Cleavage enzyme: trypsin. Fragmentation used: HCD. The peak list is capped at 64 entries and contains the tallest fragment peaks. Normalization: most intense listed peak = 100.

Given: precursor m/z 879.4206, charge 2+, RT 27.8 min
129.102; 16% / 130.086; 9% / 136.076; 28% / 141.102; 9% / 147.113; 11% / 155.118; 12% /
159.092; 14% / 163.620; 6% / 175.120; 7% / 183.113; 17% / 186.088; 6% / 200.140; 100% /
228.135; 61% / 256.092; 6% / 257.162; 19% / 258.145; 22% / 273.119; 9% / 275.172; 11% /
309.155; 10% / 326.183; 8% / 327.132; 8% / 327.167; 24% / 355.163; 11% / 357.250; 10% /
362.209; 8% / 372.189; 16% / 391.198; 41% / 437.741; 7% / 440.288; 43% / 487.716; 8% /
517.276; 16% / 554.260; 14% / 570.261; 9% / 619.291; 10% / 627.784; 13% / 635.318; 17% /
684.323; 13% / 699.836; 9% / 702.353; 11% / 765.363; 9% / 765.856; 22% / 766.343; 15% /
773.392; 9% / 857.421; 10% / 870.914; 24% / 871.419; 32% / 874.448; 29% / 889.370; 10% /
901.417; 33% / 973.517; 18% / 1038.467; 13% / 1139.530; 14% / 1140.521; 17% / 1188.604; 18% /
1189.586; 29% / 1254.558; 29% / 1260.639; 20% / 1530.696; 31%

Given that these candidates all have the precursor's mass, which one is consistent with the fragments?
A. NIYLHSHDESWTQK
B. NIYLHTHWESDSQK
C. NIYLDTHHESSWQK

The peptide is NIYLDTHHESSWQK (C).

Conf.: very strong, 99%
Ions assigned:
a2 200.140
b2 228.135
b3 391.198
y7 901.417
precursor-17^2 iso1 871.419
y12 1530.696
y10 1254.558
imm Y 136.076
precursor-17^2 870.914
y12^2 765.856
y2-17 258.145
y2-18 257.162
y5 635.318
y1-18 129.102
y9 1139.530
imm W 159.092
y10^2 627.784
y8 1038.467
y11^2 684.323
b6-18 702.353
y2 275.172
y1 147.113
b7 857.421
y9^2 570.261
y1-17 130.086